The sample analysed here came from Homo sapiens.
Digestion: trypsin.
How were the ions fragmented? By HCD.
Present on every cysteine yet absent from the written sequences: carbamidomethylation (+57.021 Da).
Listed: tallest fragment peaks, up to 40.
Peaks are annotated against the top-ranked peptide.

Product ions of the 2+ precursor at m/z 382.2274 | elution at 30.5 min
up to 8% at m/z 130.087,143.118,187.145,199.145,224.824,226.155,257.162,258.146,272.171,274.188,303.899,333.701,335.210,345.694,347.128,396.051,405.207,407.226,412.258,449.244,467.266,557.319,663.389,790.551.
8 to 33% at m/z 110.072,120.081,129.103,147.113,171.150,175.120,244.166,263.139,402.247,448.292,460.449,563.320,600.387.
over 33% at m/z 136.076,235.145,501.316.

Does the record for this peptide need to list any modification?
Modifications to report: none.

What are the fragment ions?
* 175.12 = y1
* 274.19 = y2
* 402.25 = y3
* 501.32 = y4
* 600.39 = y5
* 263.14 = b2
* 257.16 = y2-NH3
* 235.15 = a2
* 171.15 = int. VV-CO
* 199.15 = int. VV
* 136.08 = Y immonium

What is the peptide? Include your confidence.
1) YVVQVR (confident, 99%)

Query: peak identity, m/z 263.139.
Peak m/z 263.139 -> b2: the first 2 residues (YV), charge 1+.

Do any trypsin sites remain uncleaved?
Missed cleavages: none.

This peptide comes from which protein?
Cadherin EGF LAG seven-pass G-type receptor 2 (CELSR2, Q9HCU4), residues 404 to 409; it is shared, with other genes numbering 2.